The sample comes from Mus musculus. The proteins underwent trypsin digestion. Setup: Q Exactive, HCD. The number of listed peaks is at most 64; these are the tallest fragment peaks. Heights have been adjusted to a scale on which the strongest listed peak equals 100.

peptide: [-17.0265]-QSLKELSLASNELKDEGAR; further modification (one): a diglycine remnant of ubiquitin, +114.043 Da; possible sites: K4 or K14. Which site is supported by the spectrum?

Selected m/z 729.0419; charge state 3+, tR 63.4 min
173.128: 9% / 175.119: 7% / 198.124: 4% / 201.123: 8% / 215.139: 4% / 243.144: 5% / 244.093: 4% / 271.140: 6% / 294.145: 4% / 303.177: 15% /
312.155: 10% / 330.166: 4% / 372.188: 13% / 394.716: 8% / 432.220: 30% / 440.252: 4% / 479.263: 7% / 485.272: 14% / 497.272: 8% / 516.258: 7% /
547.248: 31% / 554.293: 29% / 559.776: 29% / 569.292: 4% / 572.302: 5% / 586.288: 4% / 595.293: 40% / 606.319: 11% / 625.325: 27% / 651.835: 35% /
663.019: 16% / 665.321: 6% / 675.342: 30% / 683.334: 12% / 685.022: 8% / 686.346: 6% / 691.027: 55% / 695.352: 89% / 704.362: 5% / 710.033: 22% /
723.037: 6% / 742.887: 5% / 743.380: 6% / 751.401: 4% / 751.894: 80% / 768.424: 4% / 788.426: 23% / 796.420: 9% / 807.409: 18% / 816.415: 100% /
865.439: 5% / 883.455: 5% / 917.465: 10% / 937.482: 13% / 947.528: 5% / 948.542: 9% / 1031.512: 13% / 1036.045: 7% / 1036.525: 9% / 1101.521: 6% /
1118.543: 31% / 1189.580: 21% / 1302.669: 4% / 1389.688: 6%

y13++ at 695.352, y14++ at 751.894 and y15++ at 816.415 can be explained by K4 but not by K14. The position is K4, as in [-17.0265]-QSLK[+114.0429]ELSLASNELKDEGAR.

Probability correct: 0.99
Fragment assignments: {"173.128": "int SL-CO", "175.119": "y1+", "201.123": "int SL", "244.093": "int NE", "294.145": "b3-H2O+", "303.177": "y3+", "312.155": "b3+", "330.166": "int ELS", "372.188": "int K[+114.0429]E", "394.716": "y7++", "432.220": "y4+", "485.272": "int LK[+114.0429]E", "516.258": "y9++", "547.248": "y5+", "554.293": "b4+", "559.776": "y10++", "569.292": "b10-NH3++", "572.302": "int SLK[+114.0429]E", "586.288": "y11-H2O++", "595.293": "y11++", "625.325": "y16+++", "651.835": "y12++", "663.019": "y17+++", "665.321": "b5-H2O+", "675.342": "y6+", "683.334": "b5+", "686.346": "y13-H2O++", "695.352": "y13++", "723.037": "p-H2O+++", "742.887": "y14-H2O++", "743.380": "y14-NH3++", "751.894": "y14++", "768.424": "a6+", "788.426": "y7+", "796.420": "b6+", "807.409": "y15-H2O++", "816.415": "y15++", "865.439": "b7-H2O+", "883.455": "b7+", "917.465": "y8+", "937.482": "y16++", "1031.512": "y9+", "1101.521": "y10-NH3+", "1118.543": "y10+", "1189.580": "y11+", "1302.669": "y12+", "1389.688": "y13+"}